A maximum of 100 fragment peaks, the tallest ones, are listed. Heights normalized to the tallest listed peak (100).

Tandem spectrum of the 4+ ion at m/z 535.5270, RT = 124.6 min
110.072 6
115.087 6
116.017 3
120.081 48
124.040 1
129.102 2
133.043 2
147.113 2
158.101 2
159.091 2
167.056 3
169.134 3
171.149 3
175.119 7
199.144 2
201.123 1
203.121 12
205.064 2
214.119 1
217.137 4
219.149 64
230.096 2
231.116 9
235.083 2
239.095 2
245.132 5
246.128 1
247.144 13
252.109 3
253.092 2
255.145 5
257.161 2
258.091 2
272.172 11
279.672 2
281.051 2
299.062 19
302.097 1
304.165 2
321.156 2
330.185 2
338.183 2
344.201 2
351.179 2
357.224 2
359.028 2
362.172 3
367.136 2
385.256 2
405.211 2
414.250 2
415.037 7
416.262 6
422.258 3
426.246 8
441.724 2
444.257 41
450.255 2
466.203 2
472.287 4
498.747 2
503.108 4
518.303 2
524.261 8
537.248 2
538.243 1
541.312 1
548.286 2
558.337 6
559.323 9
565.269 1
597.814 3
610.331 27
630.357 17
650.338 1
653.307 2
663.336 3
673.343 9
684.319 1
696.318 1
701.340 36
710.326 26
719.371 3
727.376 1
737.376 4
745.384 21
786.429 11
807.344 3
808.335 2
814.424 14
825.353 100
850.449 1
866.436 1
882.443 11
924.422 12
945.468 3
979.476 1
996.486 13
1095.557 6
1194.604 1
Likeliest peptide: RLSSPC(+57.02)IMVVNHDASSIPR 0.99
Monoisotopic mass: 2138.0725 Da
Error: +3.0 ppm
From protein: RNA cytosine C(5)-methyltransferase NSUN2 (NSUN2, Q08J23)
Residues: 230-248
Taxon: Homo sapiens
Order not fixed by the main ion series: R1-S3
Explained peaks:
* 444.257 = b4
* 701.340 = b6
* 745.384 = y7
* 630.357 = y6
* 814.424 = b7
* 996.486 = y9
* 272.172 = y2
* 882.443 = y8
* 786.429 = a7
* 673.343 = a6
* 559.323 = y5
* 426.246 = b4-H2O
* 175.119 = y1
* 1095.557 = y10
* 416.262 = a4
* 110.072 = H immonium
* 255.145 = y2-NH3
* 472.287 = y4
* 945.468 = b8
* 663.336 = y12++
* 597.814 = y11++
* 548.286 = y10++
* 351.179 = int(VNH)
* 498.747 = y9++
* 441.724 = y8++
* 367.136 = int(NHD)
* 344.201 = int(IMV)
* 385.256 = y3
* 357.224 = b3
* 133.043 = C(cam) immonium
* 466.203 = int(VNHD)
* 330.185 = int(MVV)
* 541.312 = b5
* 684.319 = b6-NH3
* 214.119 = b4-NH3++
* 727.376 = y7-H2O

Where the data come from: Species of origin: Homo sapiens. Sample details: strain: HEK293T; material: cells; method: Q Exactive, data-dependent MS/MS. For digestion, trypsin was used. The data were collected using HCD fragmentation.